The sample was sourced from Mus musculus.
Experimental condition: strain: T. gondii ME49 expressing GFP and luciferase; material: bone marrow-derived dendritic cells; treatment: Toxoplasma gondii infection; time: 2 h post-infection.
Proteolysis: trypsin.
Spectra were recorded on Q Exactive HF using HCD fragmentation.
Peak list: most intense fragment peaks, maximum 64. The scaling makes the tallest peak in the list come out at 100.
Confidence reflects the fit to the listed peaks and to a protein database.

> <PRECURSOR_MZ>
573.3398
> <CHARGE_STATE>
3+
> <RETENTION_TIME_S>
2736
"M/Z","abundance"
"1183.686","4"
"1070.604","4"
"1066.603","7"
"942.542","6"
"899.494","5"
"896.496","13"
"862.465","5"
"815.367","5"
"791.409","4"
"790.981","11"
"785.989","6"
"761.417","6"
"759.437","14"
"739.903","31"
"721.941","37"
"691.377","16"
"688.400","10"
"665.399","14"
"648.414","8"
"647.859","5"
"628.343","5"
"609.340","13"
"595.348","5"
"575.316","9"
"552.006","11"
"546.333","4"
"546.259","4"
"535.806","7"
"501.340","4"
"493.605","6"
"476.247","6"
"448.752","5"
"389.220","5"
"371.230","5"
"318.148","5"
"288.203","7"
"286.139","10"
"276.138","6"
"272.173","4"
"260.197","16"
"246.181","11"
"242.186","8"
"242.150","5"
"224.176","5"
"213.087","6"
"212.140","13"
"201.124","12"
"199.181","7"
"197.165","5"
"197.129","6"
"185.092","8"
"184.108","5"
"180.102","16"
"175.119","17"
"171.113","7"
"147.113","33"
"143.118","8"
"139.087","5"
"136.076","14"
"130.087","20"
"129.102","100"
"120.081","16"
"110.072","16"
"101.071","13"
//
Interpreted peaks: 147.11 y1 +K, 260.20 y2 +L, 501.34 y4 +LQ, 648.41 y5 +F, 665.40 y11^2, 721.94 y12^2 +I, 785.99 y13^2 +K, 276.14 b2 +M(ox)K, 389.22 b3 +I, 1070.60 b9, 535.81 b9^2, 609.34 b10^2 +F, 129.10 y1-H2O, 130.09 y1-NH3, 242.19 y2-H2O, 371.23 y3-NH3, 212.14 b2-CH4SO, 552.01 p-CH4SO^3, 101.07 immonium Q, 120.08 immonium F
ID: M(ox)KIERPVTVFLQLK
Probability correct: 0.99
Alternative assignments: none
Chemical formula: C79H136N20O20S
Theoretical neutral mass: 1716.9960 Da
Share of listed intensity explained: 48%
Backbone bonds with an ion: 7 of 13
Organism: Mus musculus
Neutral mass: 1716.998 Da
Stretches of unproven order: E4-V9, L11-Q12